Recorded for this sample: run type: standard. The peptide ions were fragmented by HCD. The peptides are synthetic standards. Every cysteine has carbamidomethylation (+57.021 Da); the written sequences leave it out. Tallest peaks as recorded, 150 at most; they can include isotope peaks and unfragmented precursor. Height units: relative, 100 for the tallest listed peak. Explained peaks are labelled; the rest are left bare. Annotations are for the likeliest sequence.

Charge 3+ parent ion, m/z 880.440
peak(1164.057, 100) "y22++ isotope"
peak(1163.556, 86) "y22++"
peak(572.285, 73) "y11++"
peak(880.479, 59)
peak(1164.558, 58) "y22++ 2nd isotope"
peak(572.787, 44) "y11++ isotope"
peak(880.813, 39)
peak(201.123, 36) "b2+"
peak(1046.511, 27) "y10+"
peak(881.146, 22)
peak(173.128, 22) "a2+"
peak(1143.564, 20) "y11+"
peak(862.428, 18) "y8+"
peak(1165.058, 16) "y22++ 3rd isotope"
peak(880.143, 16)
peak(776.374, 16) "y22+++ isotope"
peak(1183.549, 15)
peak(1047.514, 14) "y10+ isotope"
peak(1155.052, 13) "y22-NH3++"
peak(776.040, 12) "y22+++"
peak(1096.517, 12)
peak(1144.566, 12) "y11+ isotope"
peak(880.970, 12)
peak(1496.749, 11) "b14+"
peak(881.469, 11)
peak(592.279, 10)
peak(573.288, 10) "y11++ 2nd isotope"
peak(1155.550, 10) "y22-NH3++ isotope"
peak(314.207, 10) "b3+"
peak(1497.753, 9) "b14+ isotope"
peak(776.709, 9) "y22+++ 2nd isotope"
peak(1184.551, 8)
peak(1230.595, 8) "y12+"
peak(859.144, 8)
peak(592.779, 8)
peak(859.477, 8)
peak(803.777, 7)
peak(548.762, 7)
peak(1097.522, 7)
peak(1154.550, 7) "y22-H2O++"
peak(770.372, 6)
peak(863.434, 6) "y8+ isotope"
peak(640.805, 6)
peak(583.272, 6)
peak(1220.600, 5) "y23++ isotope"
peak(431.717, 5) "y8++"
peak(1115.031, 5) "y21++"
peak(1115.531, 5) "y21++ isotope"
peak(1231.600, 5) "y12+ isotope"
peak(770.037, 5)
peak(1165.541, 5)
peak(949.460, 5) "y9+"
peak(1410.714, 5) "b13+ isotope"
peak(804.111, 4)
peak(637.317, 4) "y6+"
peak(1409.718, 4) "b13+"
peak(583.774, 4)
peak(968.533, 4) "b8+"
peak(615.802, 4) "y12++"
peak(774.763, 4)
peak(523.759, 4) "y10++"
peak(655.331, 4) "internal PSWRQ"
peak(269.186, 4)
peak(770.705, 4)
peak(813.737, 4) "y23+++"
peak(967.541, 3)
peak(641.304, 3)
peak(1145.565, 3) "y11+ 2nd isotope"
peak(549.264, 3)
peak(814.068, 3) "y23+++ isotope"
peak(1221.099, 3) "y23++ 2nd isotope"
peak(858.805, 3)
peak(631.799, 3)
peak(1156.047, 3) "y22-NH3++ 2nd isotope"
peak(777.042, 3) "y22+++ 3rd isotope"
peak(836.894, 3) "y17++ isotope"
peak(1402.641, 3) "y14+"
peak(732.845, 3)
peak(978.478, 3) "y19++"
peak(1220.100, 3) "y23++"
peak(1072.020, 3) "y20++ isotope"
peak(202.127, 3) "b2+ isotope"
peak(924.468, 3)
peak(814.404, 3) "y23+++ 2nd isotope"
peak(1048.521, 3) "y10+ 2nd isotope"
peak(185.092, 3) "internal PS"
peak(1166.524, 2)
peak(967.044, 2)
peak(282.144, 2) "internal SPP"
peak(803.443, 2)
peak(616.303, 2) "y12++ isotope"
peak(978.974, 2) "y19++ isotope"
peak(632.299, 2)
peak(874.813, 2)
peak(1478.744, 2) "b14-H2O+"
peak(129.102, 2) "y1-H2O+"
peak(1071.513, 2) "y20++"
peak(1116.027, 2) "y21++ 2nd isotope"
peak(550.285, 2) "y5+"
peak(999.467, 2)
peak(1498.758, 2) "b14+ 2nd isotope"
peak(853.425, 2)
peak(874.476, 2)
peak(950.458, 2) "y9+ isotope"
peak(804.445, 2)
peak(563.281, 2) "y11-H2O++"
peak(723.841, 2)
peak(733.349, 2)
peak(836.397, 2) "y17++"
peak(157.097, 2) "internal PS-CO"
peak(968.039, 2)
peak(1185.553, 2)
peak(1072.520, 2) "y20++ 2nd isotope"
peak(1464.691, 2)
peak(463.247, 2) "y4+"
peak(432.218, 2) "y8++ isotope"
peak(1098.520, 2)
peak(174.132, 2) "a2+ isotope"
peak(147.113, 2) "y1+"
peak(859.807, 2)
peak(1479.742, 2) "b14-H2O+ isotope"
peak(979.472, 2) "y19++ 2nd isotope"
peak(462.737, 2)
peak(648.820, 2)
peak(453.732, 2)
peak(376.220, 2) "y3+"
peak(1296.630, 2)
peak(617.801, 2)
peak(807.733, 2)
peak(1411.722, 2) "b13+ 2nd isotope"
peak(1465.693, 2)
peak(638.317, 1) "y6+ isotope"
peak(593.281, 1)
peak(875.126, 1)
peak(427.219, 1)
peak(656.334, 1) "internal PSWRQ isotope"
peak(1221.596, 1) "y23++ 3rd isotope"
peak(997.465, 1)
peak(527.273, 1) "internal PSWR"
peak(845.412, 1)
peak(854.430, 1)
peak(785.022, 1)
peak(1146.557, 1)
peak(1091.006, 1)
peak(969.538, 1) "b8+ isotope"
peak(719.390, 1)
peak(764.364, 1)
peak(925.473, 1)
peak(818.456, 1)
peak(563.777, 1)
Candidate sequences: {"SLIPSWRQPTAGDSPPSPQSSSTQK": "99%"}
Modifications: none
Calculated monoisotopic mass: 2638.2987 Da
Share of listed intensity explained: 68%
Backbone bonds with an ion: 17 of 24